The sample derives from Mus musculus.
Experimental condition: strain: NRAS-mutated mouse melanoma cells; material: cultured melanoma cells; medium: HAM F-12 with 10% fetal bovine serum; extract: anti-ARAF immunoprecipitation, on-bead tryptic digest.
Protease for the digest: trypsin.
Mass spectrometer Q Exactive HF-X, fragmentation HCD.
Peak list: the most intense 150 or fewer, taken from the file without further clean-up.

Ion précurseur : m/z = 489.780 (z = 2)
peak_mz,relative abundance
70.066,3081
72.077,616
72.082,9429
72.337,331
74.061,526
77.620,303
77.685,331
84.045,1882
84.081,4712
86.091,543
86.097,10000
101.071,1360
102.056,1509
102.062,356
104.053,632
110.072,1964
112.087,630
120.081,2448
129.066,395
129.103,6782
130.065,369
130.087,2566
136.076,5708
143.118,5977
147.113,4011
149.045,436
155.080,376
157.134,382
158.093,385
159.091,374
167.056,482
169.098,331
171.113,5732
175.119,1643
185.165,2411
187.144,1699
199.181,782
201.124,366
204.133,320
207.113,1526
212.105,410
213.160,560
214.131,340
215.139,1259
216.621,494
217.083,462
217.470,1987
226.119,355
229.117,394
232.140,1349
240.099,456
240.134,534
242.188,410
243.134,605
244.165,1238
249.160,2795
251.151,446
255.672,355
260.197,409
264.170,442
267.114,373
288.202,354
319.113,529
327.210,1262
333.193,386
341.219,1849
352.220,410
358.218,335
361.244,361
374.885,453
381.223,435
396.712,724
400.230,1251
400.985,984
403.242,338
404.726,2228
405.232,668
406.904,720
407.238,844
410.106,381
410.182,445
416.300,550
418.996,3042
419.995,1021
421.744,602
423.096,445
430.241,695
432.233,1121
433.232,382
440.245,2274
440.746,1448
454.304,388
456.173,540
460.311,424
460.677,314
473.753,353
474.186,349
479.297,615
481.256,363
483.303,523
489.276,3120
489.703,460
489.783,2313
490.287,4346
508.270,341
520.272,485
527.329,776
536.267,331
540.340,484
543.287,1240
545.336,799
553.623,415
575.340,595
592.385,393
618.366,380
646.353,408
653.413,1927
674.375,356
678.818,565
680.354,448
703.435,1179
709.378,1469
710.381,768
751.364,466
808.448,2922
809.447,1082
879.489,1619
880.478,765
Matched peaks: 147.11 y1 +K; 333.19 y2 +W; 709.38 y5 +GRY; 808.45 y6 +V; 404.73 y6++; 879.49 y7 +A; 440.25 y7++; 171.11 b2 +VA; 483.30 b5 +VGR; 129.10 y1-H2O; 130.09 y1-NH3; 143.12 a2; 242.19 a3; 489.78 p++; 72.08 V immonium; 84.08 K-NH3 immonium; 112.09 R-NH3 immonium; 136.08 Y immonium; 159.09 W immonium; 440.75 y7++ M+1; 710.38 y5 M+1; 809.45 y6 M+1
Suggested sequence: VAVGRYWK 0.98
Mods: none
Monoisotopic mass: 977.5447 Da
Cleavages seen: 6 of 7
Protein: ATP-dependent RNA helicase DHX29 (Dhx29, Q6PGC1)
Location: 400-407
Protein's organism: Mus musculus
Precursor neutral mass: 977.545 Da
Looks chimeric with: YLKDVTLK/2 at m/z 490.30, with 260.20 y2; 361.24 y3; 460.31 y4; 575.34 y5; 703.44 y6